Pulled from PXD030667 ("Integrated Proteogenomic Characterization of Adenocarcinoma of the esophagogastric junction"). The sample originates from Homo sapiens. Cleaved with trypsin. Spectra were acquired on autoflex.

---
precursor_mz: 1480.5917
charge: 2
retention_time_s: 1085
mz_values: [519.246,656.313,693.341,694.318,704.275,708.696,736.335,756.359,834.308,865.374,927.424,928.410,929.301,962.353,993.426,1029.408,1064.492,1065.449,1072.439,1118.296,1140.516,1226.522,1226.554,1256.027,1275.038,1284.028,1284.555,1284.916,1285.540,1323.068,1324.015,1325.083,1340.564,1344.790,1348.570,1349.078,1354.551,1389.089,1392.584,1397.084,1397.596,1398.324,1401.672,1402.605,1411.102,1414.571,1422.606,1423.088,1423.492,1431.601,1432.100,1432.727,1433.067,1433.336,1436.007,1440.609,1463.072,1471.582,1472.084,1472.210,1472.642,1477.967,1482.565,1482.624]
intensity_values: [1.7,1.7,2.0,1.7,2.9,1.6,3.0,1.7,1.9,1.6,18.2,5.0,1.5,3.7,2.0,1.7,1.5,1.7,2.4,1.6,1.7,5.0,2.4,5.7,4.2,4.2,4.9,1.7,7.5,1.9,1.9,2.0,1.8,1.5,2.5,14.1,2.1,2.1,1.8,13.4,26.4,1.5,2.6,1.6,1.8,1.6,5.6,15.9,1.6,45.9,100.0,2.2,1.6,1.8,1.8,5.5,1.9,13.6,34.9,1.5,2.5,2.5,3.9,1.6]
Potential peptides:
  S(ph)PEGPREEEAAGGEEESPDSSPHGEASR (probable, 90%)
Elemental formula: C114H175N36O55P; Precursor error: -1.8 ppm; Bonds covered: 9 of 27; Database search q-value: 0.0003; Taxon: Homo sapiens; Precursor neutral mass: 2959.169 Da
Annotation: y5 = 519.246, y6 = 656.313, b6 = 704.275, y7-NH3 = 736.335, y9 = 927.424, b8 = 962.353, b9-H3PO4 = 993.426, y12 = 1226.554, y25-H2O^2 = 1275.038, y25^2 = 1284.028, y26^2 = 1348.570, y27^2 = 1397.084, y27^2 13C = 1397.596, parent-H3PO4^2 = 1431.601, parent-H3PO4^2 13C = 1432.100, parent-H2O^2 = 1471.582, parent-NH3^2 = 1472.084